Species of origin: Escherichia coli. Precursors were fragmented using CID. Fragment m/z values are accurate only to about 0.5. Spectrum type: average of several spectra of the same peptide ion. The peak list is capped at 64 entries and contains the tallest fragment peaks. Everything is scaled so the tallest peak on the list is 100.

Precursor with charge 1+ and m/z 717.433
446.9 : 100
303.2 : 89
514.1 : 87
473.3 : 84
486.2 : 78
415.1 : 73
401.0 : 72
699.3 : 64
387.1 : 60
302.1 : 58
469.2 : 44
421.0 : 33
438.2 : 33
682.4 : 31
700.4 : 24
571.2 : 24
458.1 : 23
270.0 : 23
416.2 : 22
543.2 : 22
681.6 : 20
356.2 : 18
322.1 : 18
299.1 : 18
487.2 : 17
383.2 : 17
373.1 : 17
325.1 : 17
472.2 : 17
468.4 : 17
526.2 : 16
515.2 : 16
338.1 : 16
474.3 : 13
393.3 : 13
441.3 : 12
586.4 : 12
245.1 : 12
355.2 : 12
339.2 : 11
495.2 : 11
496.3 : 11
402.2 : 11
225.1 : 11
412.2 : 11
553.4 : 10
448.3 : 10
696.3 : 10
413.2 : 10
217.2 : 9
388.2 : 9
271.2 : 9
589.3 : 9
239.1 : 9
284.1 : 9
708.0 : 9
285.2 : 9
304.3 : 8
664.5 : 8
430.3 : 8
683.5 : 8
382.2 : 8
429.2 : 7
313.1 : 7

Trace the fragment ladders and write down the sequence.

Precursor at m/z 717.433 and 1+, hence neutral mass 716.426 Da.

y series read C-terminus first; origin at water plus a proton (19.018):
y ion 303.2: +284.2 = possibly F + H, or H + M(+15.99), or K/Q + R
y ion 473.3: +170.1 = possibly A + V, or G + L/I
y ion 586.4: +113.1 = L/I
From the final y ion to the whole peptide (MH+): 131.0 = M

b series, N-terminal end first, starting from the mass of a proton (1.007):
b2 245.1: +244.1 = possibly D + E, or F + P, or L/I + M, or M(+15.99) + P
b3 302.1: +57.0 = G
b4 415.1: +113.0 = L/I
b5 514.1: +99.0 = V
b6 571.2: +57.1 = G
The whole peptide (MH+ - H2O) lies 128.2 above the last b ion, matching K/Q

The matched sequence, MIGLVGK, has a theoretical mass of 716.425 Da. The mass differences alone cannot distinguish L from I or K from Q.

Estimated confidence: 0.99
Marked peaks: 303.2 [y3], 473.3 [y5], 586.4 [y6], 245.1 [b2], 302.1 [b3], 415.1 [b4], 514.1 [b5], 571.2 [b6], 387.1 [a4], 486.2 [a5], 699.3 [p-18], 474.3 [y5 iso1], 515.2 [b5 iso1]